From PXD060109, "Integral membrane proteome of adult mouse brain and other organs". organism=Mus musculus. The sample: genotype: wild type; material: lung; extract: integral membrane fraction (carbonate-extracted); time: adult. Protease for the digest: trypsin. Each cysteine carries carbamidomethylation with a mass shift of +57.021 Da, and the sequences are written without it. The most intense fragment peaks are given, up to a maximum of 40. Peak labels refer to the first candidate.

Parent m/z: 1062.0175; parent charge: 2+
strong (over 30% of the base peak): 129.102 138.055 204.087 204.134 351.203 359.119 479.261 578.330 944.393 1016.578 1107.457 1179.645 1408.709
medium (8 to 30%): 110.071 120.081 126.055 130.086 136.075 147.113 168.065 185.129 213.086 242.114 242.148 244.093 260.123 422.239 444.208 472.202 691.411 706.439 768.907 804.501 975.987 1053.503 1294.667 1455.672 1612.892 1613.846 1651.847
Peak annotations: 120.081 = F immonium; 129.102 = y(1)-H2O; 130.086 = y(1)-NH3; 136.075 = Y immonium; 147.113 = y(1); 204.134 = y(2); 213.086 = internal-PD; 244.093 = b(3); 351.203 = y(3); 359.119 = b(4); 422.239 = y(4); 444.208 = a(5); 472.202 = b(5); 479.261 = y(5); 578.330 = y(6); 691.411 = y(7); 768.907 = y(14)++; 804.501 = y(8); 944.393 = b(9); 975.987 = y(18)++; 1016.578 = y(10); 1053.503 = precursor-NH3++; 1107.457 = b(10); 1179.645 = y(11); 1294.667 = y(12); 1408.709 = y(13); 1651.847 = y(15)
Sequences that fit:
- GDADIDKNDYPDLLVGAFGK, 99%
Molecular formula: C94H143N23O33; Theoretical neutral mass: 2122.0219 Da; Bonds covered: 17 of 19; Taxon: Mus musculus; Measured neutral mass: 2122.020 Da; Residues whose order the peaks leave open: G1-D2, P11-D12